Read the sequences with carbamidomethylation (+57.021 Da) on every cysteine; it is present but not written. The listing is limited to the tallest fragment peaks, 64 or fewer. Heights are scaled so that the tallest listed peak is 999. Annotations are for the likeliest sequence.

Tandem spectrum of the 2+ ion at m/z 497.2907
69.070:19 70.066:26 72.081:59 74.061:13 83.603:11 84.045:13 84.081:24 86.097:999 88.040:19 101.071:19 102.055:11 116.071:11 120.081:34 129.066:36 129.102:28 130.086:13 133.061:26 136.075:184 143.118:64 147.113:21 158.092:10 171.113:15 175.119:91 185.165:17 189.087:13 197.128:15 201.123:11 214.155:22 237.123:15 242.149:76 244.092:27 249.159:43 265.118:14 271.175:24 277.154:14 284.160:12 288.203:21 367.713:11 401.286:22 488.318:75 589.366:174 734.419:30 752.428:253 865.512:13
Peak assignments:
175.12,y1+ +R
288.20,y2+ +I
401.29,y3+ +L
488.32,y4+ +S
589.37,y5+ +T
752.43,y6+ +Y
865.51,y7+ +I
129.07,b2+ +AG
242.15,b3+ +I
158.09,y1-NH3+
271.18,y2-NH3+
734.42,y6-H2O+
367.71,y6-H2O++
101.07,a2+
214.16,a3+
143.12,int(GI-CO)
171.11,int(GI)
189.09,int(TS)
201.12,int(SL)
237.12,int(YT-CO)
249.16,int(IY-CO)
265.12,int(YT)
277.15,int(IY)
74.06,immonium T
86.10,immonium L/I
136.08,immonium Y
Candidates: {"AGIYTSLIR": 0.99}
Precursor mass error: +1.4 ppm
Share of listed intensity explained: 85%
Cleavages seen: 7 of 8
Protein: FAD-dependent pyridine nucleotide-disulfide oxidoreductase (Cthe_0200, A3DBW2)
Residues: 367-375
Measured neutral mass: 992.567 Da

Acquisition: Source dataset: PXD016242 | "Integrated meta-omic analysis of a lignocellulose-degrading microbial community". Experimental condition: organism: SEM1b microbial consortium (Ruminiclostridium thermocellum, Coprothermobacter proteolyticus, Methanothermobacter thermautotrophicus and others); material: cells from culture; medium: spruce cellulose medium; time: 18 h. For digestion, trypsin was used. Spectra were acquired by HCD fragmentation; the instrument was Q Exactive.